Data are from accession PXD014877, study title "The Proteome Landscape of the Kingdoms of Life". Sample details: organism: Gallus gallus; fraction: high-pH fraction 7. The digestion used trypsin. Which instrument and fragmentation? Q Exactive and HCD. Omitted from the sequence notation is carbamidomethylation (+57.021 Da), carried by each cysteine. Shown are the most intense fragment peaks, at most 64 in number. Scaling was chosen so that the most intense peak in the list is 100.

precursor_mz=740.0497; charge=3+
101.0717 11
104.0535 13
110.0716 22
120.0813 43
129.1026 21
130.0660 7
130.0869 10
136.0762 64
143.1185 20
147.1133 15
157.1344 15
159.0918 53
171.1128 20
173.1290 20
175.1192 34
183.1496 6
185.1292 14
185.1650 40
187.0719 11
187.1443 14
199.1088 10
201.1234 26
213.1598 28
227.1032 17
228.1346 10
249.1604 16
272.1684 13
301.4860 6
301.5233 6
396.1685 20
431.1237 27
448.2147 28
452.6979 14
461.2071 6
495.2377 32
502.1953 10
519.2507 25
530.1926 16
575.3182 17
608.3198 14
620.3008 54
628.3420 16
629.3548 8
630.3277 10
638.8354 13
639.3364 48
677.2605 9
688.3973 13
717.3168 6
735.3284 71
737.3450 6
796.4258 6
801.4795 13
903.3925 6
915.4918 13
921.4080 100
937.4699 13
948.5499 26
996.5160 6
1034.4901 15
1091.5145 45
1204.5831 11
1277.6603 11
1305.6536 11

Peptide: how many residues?
The peptide has 21 residues.

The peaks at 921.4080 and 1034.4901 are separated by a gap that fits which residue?
Gap of 113.0821 observed, consistent with residue mass 113.0841 for leucine or isoleucine (L/I).

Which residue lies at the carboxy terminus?
Arginine [R].

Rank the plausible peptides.
VLSVGEQTVTLGIWDTAGSER [near certain]

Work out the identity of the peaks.
m/z 101.0717: Imm-Q
m/z 143.1185: internal LG-CO
m/z 159.0918: Imm-W
m/z 171.1128: internal LG
m/z 173.1290: internal LS-CO
m/z 175.1192: y1
m/z 185.1650: a2
m/z 187.0719: internal GE
m/z 201.1234: internal LS
m/z 213.1598: b2
m/z 448.2147: y4
m/z 452.6979: y8-NH3++
m/z 461.2071: y8++
m/z 519.2507: y5
m/z 620.3008: y6
m/z 717.3168: y7-H2O
m/z 735.3284: y7
m/z 796.4258: b8-H2O
m/z 903.3925: y8-H2O
m/z 921.4080: y8
m/z 1034.4901: y9
m/z 1091.5145: y10
m/z 1305.6536: y12

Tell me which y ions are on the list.
y1, y4, y5, y6, y7, y8, y9, y10 and y12.